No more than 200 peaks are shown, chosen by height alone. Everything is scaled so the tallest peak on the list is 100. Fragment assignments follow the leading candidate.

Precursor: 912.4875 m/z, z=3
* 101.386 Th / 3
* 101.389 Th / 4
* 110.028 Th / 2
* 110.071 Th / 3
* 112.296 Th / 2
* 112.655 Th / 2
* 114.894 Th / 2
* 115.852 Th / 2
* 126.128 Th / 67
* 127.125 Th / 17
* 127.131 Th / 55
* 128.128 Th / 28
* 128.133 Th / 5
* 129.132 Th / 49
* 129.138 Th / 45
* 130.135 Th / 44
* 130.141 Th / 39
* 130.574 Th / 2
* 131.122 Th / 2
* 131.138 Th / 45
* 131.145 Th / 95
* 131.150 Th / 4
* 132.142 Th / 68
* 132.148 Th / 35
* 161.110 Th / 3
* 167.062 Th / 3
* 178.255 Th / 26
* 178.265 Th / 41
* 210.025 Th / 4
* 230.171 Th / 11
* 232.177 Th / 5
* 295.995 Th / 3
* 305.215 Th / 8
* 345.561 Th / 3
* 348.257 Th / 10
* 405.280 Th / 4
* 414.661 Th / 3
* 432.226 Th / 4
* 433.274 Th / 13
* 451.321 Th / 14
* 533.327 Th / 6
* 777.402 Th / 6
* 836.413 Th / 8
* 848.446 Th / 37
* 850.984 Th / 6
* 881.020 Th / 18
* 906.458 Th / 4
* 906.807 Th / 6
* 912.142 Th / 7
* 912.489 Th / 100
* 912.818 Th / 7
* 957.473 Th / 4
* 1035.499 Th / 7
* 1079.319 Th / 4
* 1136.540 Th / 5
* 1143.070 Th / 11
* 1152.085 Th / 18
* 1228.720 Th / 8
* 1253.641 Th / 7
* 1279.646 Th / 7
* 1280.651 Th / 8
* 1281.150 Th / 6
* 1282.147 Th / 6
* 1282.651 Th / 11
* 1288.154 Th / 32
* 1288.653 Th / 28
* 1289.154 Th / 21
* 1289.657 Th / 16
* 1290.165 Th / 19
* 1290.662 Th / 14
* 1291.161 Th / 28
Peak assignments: y1 +K(tmtpro) = 451.32, y11 2+ = 850.98, y16 2+ = 1152.09, b1 +(tmtpro)-Q = 433.27, b4 +SQE = 777.40, b5 +E = 906.46, b6 +E = 1035.50, b7 +T = 1136.54, b11 2+ = 836.41, b13 2+ +IE = 957.47, b16 2+ +ELE = 1143.07, a1 = 405.28, parent-NH3 3+ = 906.81, parent 3+ = 912.49, imm. H = 110.07, tag ion = 305.22, tag reporter = 126.13, tag reporter = 127.13, tag reporter = 127.13, tag reporter = 128.13, tag reporter = 128.13, tag reporter = 129.13, tag reporter = 129.14, tag reporter = 130.14, tag reporter = 130.14, tag reporter = 131.14, tag reporter = 131.15, tag reporter = 131.15, tag reporter = 132.14, tag reporter = 132.15, parent 3+ isotope = 912.82
Suggested sequence: (tmtpro)-QSQEEETHRLEIEELEK(tmtpro), near certain
Modified residues: a TMTpro tag on the N-terminus and a TMTpro tag on K17; Elemental formula: C104[13C]14H193N27[15N]4O42; Calculated mass: 2734.4270 Da; Precursor error: +5.0 ppm; Matched intensity: 66%; Backbone bonds with an ion: 8 of 16; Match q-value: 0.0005; From protein: Titin (Ttn, A2ASS6); Residues: 9503-9519

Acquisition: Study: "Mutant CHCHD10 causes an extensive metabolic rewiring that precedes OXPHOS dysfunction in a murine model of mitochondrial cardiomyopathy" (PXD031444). Sample from Mus musculus. Recorded for this sample: material: heart. Digestion protease: trypsin. Spectra were acquired by HCD fragmentation; the instrument was Orbitrap Fusion Lumos.